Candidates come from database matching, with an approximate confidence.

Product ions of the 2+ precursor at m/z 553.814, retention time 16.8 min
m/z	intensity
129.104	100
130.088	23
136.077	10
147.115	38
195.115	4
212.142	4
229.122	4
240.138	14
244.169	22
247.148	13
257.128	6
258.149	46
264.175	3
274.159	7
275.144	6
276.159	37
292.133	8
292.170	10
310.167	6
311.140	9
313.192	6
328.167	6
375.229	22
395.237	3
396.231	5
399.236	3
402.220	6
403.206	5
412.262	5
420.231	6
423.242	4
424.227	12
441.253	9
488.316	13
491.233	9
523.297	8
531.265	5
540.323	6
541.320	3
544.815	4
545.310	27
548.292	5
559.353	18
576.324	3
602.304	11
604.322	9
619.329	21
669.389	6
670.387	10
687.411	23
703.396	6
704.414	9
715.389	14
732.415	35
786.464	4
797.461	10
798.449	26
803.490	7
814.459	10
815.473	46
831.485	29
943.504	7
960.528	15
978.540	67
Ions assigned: y1+ +K = 147.115; y2+ +E = 276.159; y3+ +V = 375.229; y4+ +L = 488.316; y5+ +A = 559.353; y6+ +Q = 687.411; y7+ +Q = 815.473; y8+ +Y = 978.540; b2+ +KY = 292.170; b3+ +Q = 420.231; b4+ +Q = 548.292; b5+ +A = 619.329; b5++ = 310.167; b6+ +L = 732.415; b7+ +V = 831.485; b8+ +E = 960.528; y1-H2O+ = 129.104; y1-NH3+ = 130.088; y2-H2O+ = 258.149; y6-NH3+ = 670.387; y7-H2O+ = 797.461; y7-NH3+ = 798.449; y7-H2O++ = 399.236; b2-H2O+ = 274.159; b2-NH3+ = 275.144; b3-H2O+ = 402.220; b3-NH3+ = 403.206; b4-NH3+ = 531.265; b5-NH3+ = 602.304; b6-NH3+ = 715.389; b7-NH3+ = 814.459; b8-NH3+ = 943.504; a2+ = 264.175; a6+ = 704.414; a7+ = 803.490; p-H2O++ = 544.815; p-NH3++ = 545.310; int VE = 229.122; int QQ = 257.128; int YQ = 292.133; int QAL = 313.192; int QQA = 328.167; int QALV = 412.262; int QQAL = 441.253; int YQQA = 491.233; imm(Y) = 136.077
Interpretation: KYQQALVEK
Estimated probability: 99%
Modifications: none; Molecular formula: C50H83N13O15; Calculated mass: 1105.6132 Da; Matched intensity: 85%; Backbone bonds with an ion: 8 of 8; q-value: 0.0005

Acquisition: The specimen is from Drosophila melanogaster. The sample: strain: Schneider 2 (S2) cells; material: cultured cells; medium: Sf-900II serum-free medium. The protease used was trypsin.